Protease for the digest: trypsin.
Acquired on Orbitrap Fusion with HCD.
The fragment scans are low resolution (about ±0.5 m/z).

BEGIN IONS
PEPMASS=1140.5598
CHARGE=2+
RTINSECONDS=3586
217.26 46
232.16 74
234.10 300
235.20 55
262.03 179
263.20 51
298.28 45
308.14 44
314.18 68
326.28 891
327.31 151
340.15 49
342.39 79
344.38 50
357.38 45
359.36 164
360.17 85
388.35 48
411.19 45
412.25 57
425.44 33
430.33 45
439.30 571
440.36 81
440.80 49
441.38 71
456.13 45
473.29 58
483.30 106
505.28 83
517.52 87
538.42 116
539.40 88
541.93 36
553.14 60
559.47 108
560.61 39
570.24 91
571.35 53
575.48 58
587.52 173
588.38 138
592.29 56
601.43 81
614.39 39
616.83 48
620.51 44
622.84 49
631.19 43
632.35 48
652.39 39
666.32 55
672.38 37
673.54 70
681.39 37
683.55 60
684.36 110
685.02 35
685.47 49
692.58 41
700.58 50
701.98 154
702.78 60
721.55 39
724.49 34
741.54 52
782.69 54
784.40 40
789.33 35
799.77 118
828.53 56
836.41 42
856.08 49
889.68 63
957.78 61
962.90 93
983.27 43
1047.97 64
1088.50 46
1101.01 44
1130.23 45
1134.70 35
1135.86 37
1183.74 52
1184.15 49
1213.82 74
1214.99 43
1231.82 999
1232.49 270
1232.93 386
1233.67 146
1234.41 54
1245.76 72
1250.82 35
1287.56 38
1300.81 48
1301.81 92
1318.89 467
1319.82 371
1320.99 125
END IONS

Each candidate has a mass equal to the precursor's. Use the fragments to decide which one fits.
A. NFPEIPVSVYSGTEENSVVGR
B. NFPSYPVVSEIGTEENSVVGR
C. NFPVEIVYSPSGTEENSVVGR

C fits best. Matches (b and y ions) = 12 for A, 10 for B and 17 for C.

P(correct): 0.99
Fragment ions: {"234.10": "a2", "262.03": "b2", "342.39": "b3-NH3", "359.36": "b3", "517.52": "y5", "559.47": "a5", "587.52": "b5", "683.55": "b6-NH3", "700.58": "b6", "782.69": "b7-NH3", "799.77": "b7", "889.68": "y8", "962.90": "b8", "1134.70": "y11", "1213.82": "y12-H2O", "1214.99": "y12-H2O+i", "1231.82": "y12", "1300.81": "y13-H2O", "1301.81": "y13-NH3", "1318.89": "y13", "1319.82": "y13+i"}